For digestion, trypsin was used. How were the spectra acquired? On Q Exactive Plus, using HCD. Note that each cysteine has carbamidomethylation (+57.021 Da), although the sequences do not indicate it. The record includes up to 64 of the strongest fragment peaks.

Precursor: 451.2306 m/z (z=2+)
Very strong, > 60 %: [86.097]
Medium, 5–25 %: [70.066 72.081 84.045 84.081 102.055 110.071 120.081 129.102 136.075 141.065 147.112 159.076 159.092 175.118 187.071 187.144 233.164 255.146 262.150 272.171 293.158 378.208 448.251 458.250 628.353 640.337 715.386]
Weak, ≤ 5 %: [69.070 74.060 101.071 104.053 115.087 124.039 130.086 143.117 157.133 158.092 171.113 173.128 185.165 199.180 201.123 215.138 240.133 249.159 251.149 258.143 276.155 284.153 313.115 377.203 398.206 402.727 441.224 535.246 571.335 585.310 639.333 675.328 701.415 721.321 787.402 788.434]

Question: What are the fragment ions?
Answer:
70.066: imm. P
84.045: imm. E-H2O
86.097: imm. L/I
102.055: imm. E
143.117: internal GI-CO
158.092: y1-NH3
159.076: a2
159.092: imm. W
171.113: internal GI
175.118: y1
187.071: b2
240.133: internal SGI-H2O
255.146: y2-NH3
258.143: internal SGI
272.171: y2
313.115: b4-H2O
441.224: y3-NH3
458.250: y3
571.335: y4
628.353: y5
715.386: y6

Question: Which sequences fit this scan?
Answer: GESGIWPR
Match confidence: 0.99
Alternatives: none in contention

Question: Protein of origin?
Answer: Neurobeachin (Nbea, Q9EPN1), residues 194 to 201.

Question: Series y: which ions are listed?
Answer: y1, y2, y3, y4, y5 and y6.